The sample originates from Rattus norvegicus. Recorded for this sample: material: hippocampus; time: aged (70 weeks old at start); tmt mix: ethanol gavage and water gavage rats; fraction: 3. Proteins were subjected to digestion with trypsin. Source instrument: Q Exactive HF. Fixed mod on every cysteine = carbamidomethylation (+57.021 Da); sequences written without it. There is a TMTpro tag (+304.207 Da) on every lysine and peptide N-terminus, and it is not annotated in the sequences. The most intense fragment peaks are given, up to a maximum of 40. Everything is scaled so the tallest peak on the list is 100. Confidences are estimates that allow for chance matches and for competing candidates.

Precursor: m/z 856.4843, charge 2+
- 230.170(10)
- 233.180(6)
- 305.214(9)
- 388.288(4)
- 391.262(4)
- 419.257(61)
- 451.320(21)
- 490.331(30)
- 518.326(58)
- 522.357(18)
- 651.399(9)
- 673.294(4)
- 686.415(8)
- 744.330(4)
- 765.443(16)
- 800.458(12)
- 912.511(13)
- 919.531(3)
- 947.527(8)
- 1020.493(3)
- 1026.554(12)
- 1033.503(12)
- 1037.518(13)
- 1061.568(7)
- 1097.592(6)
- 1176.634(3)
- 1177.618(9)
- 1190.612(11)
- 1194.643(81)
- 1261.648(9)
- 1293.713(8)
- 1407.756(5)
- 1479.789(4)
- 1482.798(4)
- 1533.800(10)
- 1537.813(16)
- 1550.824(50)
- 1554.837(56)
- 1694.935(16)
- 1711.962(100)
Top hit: NVPANFNEAK [0.99]
Modifications: only the fixed ones; Molecular formula: C64[13C]14H124N16[15N]4O22; Monoisotopic mass: 1710.9550 Da; Bonds covered: 9 of 9; Stretches of unproven order: none
Marked peaks: 305.214 = intact tag; 391.262 = a(1); 419.257 = b(1); 451.320 = y(1); 490.331 = a(2); 518.326 = b(2); 522.357 = y(2); 651.399 = y(3); 673.294 = PANFNE internal; 686.415 = b(4); 765.443 = y(4); 800.458 = b(5); 912.511 = y(5); 919.531 = a(6); 947.527 = b(6); 1026.554 = y(6); 1061.568 = b(7); 1097.592 = y(7); 1176.634 = y(8)-H2O; 1177.618 = y(8)-NH3; 1190.612 = b(8); 1194.643 = y(8); 1261.648 = b(9); 1293.713 = y(9); 1711.962 = prec